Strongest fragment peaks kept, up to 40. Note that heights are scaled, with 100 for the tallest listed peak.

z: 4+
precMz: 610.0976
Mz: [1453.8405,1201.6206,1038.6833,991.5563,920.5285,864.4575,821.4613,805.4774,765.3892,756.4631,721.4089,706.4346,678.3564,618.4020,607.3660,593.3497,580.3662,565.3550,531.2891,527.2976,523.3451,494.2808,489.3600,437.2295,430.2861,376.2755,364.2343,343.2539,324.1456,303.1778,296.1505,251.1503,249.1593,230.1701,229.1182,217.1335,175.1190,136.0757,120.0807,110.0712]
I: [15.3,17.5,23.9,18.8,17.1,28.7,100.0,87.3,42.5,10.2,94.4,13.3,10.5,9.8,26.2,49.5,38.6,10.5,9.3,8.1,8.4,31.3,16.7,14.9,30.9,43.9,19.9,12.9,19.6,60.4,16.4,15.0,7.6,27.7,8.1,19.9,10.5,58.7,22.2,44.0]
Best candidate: [TMT6plex]-LSYLDVYLIHWPQGFK[TMT6plex]
Posterior probability: 99%
Modifications: a TMT 6/10/11-plex tag on the N-terminus and a TMT 6/10/11-plex tag on K16
Chemical formula: C114[13C]8H179N23[15N]2O27
Calculated mass: 2436.3611 Da
Matched intensity: 61%
Bond coverage: 11 of 15
Observed mass: 2436.361 Da
Stretches of unproven order: Y7-H10, P12-Q13
Fragment assignments: 110.0712 = imm. H, 120.0807 = imm. F, 136.0757 = imm. Y, 229.1182 = int(LD), 230.1701 = tag ion, 251.1503 = int(IH), 296.1505 = int(HW-CO), 324.1456 = int(HW), 343.2539 = b1, 364.2343 = int(LIH), 376.2755 = y1, 430.2861 = b2, 437.2295 = int(IHW), 523.3451 = y2, 527.2976 = int(YLIH), 565.3550 = a3, 580.3662 = y3, 593.3497 = b3, 706.4346 = b4, 805.4774 = y5, 821.4613 = b5, 920.5285 = b6, 991.5563 = y6

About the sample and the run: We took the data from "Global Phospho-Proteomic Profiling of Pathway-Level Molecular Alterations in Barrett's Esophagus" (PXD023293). Source organism: Homo sapiens. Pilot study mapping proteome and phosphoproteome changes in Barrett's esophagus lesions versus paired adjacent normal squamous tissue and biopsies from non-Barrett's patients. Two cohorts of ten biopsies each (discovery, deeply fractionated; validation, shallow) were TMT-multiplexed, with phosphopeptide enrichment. Proteins were proteolysed with trypsin. The measurements were made on Q Exactive HF-X. Processing: isotope clusters collapsed and converted to charge 1; other peaks left as measured.